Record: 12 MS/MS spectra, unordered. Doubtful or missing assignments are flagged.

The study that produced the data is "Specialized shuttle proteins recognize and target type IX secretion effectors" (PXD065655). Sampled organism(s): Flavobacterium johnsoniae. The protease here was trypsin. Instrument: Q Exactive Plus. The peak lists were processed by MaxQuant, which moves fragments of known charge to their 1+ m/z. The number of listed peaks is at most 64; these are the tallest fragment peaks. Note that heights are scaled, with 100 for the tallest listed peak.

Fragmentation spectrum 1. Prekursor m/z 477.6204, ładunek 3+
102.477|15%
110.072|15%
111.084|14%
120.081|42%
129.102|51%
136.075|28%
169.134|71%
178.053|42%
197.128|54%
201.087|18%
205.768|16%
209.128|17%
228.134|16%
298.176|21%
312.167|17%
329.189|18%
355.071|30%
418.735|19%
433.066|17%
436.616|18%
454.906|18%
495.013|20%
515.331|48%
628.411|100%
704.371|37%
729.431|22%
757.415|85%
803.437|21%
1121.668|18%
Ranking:
1) KLNYNAVIVQIR 90%
Modified residues: none
Backbone bonds with an ion: 3 of 11
Marked peaks: {"y4+": 515.331, "y5+": 628.411, "b6+": 704.371, "b7+": 803.437, "imm Y": 136.075}

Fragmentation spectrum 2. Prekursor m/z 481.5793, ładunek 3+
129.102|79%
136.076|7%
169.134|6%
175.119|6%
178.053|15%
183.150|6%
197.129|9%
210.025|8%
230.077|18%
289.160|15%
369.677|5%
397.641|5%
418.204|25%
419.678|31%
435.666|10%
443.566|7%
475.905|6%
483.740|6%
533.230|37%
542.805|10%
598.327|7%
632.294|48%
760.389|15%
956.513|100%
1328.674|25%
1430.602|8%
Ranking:
1) NDEKPVKVDENR 99%
Modified residues: none
Backbone bonds with an ion: 10 of 11
Species: Flavobacterium johnsoniae
Marked peaks: {"y1+": 175.119, "y2+": 289.160, "y3+": 418.204, "y4+": 533.230, "y5+": 632.294, "y6+": 760.389, "y8+": 956.513, "y9++": 542.805, "y11+": 1328.674, "y11+++": 443.566, "b2+": 230.077, "y10-H2O++": 598.327, "precursor-NH3+++": 475.905, "int(PV-CO)": 169.134, "int(PV)": 197.129}

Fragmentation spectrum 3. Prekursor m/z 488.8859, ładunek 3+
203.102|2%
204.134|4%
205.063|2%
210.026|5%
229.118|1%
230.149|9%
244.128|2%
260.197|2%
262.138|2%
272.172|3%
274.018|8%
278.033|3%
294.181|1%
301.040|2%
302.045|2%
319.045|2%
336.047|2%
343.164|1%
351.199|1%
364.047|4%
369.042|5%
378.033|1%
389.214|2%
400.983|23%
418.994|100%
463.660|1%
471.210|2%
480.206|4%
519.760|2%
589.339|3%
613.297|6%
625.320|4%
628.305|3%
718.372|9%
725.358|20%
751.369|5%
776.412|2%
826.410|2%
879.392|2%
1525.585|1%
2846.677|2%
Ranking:
1) GM[Oxidation]EGFTTPETHNK 90%
Modified residues: oxidation on M2
Backbone bonds with an ion: 4 of 12
Marked peaks: {"y5+": 628.305, "y6+": 725.358, "y7+": 826.410, "b2+": 205.063, "y2-NH3+": 244.128}

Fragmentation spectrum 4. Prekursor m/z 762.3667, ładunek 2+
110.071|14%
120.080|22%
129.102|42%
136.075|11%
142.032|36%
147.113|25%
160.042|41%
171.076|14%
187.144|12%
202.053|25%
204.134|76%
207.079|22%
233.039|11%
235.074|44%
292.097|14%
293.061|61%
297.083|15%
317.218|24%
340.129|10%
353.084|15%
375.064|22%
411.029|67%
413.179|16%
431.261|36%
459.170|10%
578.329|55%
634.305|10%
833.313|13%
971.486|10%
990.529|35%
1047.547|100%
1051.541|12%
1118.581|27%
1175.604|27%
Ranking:
1) M[Oxidation]SGGGAGGGGQIFNIGK 99%
Modified residues: oxidation on M1
Backbone bonds with an ion: 12 of 16
Species: Flavobacterium johnsoniae
Marked peaks: {"y1+": 147.113, "y2+": 204.134, "y3+": 317.218, "y4+": 431.261, "y5+": 578.329, "y10+": 990.529, "y11+": 1047.547, "y12+": 1118.581, "y13+": 1175.604, "b2+": 235.074, "b3+": 292.097, "b11+": 833.313, "y1-H2O+": 129.102, "b2-CH4SO+": 171.076, "b6-CH4SO+": 413.179, "b6-H2O+": 459.170, "a2+": 207.079, "imm F": 120.080}

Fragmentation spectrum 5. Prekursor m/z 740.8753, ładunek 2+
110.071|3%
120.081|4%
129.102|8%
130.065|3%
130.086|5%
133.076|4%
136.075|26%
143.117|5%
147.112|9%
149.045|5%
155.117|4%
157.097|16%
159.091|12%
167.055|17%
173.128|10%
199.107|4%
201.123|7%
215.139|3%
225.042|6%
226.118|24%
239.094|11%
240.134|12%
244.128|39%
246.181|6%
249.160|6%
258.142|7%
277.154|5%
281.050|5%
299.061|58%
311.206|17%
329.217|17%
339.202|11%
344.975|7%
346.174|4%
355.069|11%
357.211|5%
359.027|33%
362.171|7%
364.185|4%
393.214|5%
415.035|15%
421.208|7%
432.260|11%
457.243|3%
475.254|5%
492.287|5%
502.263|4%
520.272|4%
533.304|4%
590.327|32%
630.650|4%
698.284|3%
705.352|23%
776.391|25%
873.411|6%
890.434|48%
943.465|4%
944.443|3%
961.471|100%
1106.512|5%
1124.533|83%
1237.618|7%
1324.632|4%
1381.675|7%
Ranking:
1) VGSLYANADGTWVK 99%
Modified residues: none
Backbone bonds with an ion: 13 of 13
Species: Flavobacterium johnsoniae
Marked peaks: {"y1+": 147.112, "y2+": 246.181, "y3+": 432.260, "y4+": 533.304, "y5+": 590.327, "y8+": 890.434, "y9+": 961.471, "y10+": 1124.533, "y11+": 1237.618, "y13+": 1381.675, "b2+": 157.097, "b3+": 244.128, "b4+": 357.211, "b5+": 520.272, "b7+": 705.352, "b8+": 776.391, "y1-NH3+": 130.086, "y9-H2O+": 943.465, "y9-NH3+": 944.443, "b3-H2O+": 226.118, "b4-H2O+": 339.202, "b5-H2O+": 502.263, "b9-H2O+": 873.411, "a2+": 129.102, "a4+": 329.217, "int(SL-CO)": 173.128, "int(SL)": 201.123, "int(GSL-H2O)": 240.134, "int(LY-CO)": 249.160, "int(GSL)": 258.142, "int(LY)": 277.154, "int(SLY-H2O)": 346.174, "int(SLY)": 364.185, "int(GSLY)": 421.208, "imm Y": 136.075, "imm W": 159.091}

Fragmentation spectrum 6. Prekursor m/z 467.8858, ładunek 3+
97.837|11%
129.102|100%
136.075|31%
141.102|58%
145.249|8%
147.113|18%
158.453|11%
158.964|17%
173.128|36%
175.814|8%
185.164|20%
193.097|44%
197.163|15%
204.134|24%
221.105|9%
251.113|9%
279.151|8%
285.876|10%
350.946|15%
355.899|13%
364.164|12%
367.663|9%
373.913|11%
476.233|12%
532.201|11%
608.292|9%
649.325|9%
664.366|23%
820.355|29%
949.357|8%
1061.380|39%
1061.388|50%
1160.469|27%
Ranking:
1) KLVGGDSDEHGC[Carbamidomethyl]K 90%
Modified residues: carbamidomethylation on C12
Backbone bonds with an ion: 5 of 12
Species: Flavobacterium johnsoniae
Marked peaks: {"y1+": 147.113, "y3+": 364.164, "y4++": 251.113, "y10+": 1061.388, "y11+": 1160.469, "y1-H2O+": 129.102}

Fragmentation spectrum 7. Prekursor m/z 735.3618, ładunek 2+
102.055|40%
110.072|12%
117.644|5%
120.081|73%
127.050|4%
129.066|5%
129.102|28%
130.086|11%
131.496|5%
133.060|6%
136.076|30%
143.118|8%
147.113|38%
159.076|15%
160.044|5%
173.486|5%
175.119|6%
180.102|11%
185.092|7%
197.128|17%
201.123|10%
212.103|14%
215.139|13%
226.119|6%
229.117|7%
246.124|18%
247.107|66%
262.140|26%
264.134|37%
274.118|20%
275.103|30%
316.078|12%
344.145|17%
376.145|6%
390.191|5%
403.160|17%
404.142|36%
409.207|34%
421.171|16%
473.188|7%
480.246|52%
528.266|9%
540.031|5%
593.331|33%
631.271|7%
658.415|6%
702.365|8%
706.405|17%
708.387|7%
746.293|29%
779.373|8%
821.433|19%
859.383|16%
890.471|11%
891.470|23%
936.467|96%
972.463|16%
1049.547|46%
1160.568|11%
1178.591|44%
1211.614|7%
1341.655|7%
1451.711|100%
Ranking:
1) QYEIDDILAFDK 99%
Modified residues: none
Backbone bonds with an ion: 11 of 11
Species: Flavobacterium johnsoniae
Marked peaks: {"y1+": 147.113, "y2+": 262.140, "y3+": 409.207, "y4+": 480.246, "y5+": 593.331, "y6+": 706.405, "y7+": 821.433, "y8+": 936.467, "y9+": 1049.547, "y10+": 1178.591, "y11+": 1341.655, "b3+": 421.171, "y1-H2O+": 129.102, "y1-NH3+": 130.086, "y10-H2O+": 1160.568, "b2-H2O+": 274.118, "b2-NH3+": 275.103, "b3-H2O+": 403.160, "b3-NH3+": 404.142, "b5-H2O+": 631.271, "b6-H2O+": 746.293, "b7-H2O+": 859.383, "b8-H2O+": 972.463, "a2+": 264.134, "int(ID-CO)": 201.123, "int(ID)": 229.117, "int(IDD)": 344.145, "int(EIDD)": 473.188, "imm E": 102.055, "imm F": 120.081, "imm Y": 136.076}

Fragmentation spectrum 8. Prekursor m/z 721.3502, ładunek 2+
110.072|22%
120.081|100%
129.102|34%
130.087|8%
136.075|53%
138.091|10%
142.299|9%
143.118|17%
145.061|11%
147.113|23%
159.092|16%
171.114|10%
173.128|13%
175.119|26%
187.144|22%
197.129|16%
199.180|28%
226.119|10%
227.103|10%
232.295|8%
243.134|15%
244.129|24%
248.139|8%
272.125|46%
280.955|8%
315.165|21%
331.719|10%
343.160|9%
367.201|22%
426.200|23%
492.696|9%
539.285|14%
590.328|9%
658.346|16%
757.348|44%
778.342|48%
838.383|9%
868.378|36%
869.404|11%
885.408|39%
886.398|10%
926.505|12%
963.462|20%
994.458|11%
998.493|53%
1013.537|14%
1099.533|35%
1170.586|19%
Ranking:
1) DGVATLQGDFAGYK 99%
Modified residues: none
Backbone bonds with an ion: 7 of 13
Species: Flavobacterium johnsoniae
Marked peaks: {"y1+": 147.113, "y3+": 367.201, "y7+": 757.348, "y8+": 885.408, "y9+": 998.493, "y10+": 1099.533, "y11+": 1170.586, "b3+": 272.125, "b4+": 343.160, "y1-H2O+": 129.102, "y1-NH3+": 130.087, "y8-NH3+": 868.378, "b5-H2O+": 426.200, "b6-H2O+": 539.285, "a2+": 145.061, "a3+": 244.129, "a4+": 315.165, "int(VA-CO)": 143.118, "int(VA)": 171.114, "imm F": 120.081, "imm Y": 136.075}

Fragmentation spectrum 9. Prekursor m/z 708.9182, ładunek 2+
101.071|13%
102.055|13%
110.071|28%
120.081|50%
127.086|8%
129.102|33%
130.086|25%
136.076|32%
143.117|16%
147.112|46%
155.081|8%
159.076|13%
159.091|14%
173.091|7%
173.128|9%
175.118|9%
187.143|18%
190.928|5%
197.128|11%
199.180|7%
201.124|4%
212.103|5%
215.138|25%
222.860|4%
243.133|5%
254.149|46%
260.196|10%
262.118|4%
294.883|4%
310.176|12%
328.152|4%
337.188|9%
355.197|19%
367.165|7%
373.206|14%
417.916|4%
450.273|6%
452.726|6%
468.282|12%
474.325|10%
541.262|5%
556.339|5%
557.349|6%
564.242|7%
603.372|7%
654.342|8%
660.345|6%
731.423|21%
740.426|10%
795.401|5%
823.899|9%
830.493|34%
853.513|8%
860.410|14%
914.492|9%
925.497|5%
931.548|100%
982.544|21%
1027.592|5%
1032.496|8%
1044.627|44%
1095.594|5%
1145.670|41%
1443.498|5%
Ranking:
1) GTLTLTVQETLIK 99%
Modified residues: none
Backbone bonds with an ion: 10 of 12
Species: Flavobacterium johnsoniae
Marked peaks: {"y1+": 147.112, "y2+": 260.196, "y4+": 474.325, "y5+": 603.372, "y6+": 731.423, "y7+": 830.493, "y8+": 931.548, "y9+": 1044.627, "y10+": 1145.670, "b2+": 159.076, "b4+": 373.206, "y1-H2O+": 129.102, "y1-NH3+": 130.086, "y9-NH3+": 1027.592, "b3-H2O+": 254.149, "b4-H2O+": 355.197, "b5-H2O+": 468.282, "b9-H2O+": 925.497, "int(TV-CO)": 173.128, "int(TL-CO)": 187.143, "int(TL-H2O)": 197.128, "int(TV)": 201.124, "int(TL)": 215.138, "imm Q": 101.071, "imm E": 102.055}

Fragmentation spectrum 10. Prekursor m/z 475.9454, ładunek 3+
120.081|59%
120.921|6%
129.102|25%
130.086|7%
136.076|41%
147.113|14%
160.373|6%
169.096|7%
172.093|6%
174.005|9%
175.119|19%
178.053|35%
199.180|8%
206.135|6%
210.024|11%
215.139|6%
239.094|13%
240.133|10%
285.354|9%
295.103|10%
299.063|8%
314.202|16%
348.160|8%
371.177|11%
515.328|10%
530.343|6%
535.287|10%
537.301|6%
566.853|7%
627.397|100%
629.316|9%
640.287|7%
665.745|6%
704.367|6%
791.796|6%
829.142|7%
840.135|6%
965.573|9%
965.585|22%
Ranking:
1) YPSIPAAVPNLKR 90%
Modified residues: none
Backbone bonds with an ion: 5 of 12
Species: Flavobacterium johnsoniae
Marked peaks: {"y1+": 175.119, "y4+": 530.343, "y5+": 627.397, "y5++": 314.202, "y9+": 965.585, "b3+": 348.160, "int(PSIPAA)": 537.301, "imm Y": 136.076}

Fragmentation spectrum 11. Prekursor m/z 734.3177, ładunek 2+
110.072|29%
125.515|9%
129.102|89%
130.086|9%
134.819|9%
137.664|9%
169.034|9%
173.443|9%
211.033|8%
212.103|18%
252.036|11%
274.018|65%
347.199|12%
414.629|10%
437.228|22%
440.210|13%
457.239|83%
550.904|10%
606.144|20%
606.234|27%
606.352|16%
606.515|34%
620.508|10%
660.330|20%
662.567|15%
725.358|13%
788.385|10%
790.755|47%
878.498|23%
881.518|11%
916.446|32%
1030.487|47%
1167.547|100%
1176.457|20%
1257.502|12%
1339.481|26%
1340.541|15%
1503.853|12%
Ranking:
1) KYSYDENYEEK 60%
Marked peaks: {"y9+": 1176.457, "y1-H2O+": 129.102, "y1-NH3+": 130.086}

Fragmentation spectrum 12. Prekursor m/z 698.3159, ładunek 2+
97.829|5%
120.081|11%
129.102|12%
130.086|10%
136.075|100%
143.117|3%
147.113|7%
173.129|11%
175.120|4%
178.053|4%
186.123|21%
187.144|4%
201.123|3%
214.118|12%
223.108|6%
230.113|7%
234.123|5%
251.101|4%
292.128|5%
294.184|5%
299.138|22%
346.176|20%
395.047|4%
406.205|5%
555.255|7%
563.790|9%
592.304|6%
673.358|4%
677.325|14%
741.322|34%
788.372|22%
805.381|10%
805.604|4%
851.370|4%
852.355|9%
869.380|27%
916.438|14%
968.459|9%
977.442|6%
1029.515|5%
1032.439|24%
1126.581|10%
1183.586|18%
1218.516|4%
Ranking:
1) LSYYQADM[Oxidation]NFK 99%
Modified residues: oxidation on M8
Backbone bonds with an ion: 7 of 10
Marked peaks: {"y1+": 147.113, "y2+": 294.184, "y4+": 555.255, "y6+": 741.322, "y7+": 869.380, "y8+": 1032.439, "b2+": 201.123, "y1-H2O+": 129.102, "y1-NH3+": 130.086, "y6-CH4SO+": 677.325, "y7-CH4SO+": 805.381, "y7-H2O+": 851.370, "y7-NH3+": 852.355, "b3-H2O+": 346.176, "a2+": 173.129, "int(SY-CO)": 223.108, "int(SY)": 251.101, "int(YQ)": 292.128, "imm F": 120.081, "imm Y": 136.075}